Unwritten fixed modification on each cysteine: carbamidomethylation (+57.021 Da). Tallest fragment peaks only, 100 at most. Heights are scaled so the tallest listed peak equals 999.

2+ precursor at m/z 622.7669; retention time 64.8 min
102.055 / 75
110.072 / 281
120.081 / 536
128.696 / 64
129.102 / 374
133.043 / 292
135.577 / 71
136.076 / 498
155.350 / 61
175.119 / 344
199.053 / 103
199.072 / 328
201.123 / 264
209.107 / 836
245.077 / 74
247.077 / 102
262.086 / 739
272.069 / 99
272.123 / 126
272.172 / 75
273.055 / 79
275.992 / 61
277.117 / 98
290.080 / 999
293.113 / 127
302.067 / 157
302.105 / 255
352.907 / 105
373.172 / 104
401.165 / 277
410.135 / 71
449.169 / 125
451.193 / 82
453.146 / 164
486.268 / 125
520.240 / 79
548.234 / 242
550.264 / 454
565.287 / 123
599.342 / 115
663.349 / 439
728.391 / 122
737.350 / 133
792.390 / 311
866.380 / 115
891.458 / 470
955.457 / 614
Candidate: CEYELVM(ox)ER [99%]
Modified residues: oxidation on M7
Chemical formula: C51H81N13O19S2
Calculated monoisotopic mass: 1243.5213 Da
Backbone bonds with an ion: 6 of 8
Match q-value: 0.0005
Protein: NADH dehydrogenase [ubiquinone] 1 beta subcomplex subunit 7 (At2g02050, Q9SKC9)
Explained peaks:
290.080 → b2+
262.086 → a2+
955.457 → y7+
136.076 → immonium Y
891.458 → y7-CH4SO+
550.264 → y4+
663.349 → y5+
175.119 → y1+
792.390 → y6+
133.043 → a1+
453.146 → b3+
293.113 → internal EY
486.268 → y4-CH4SO+
728.391 → y6-CH4SO+
272.069 → b2-H2O+
451.193 → y3+
102.055 → immonium E

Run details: Biological source: Arabidopsis thaliana. Sample conditions: strain: Columbia-0; genotype: wild type. Protease for the digest: trypsin. The instrument was Q Exactive HF, and the fragmentation method was HCD.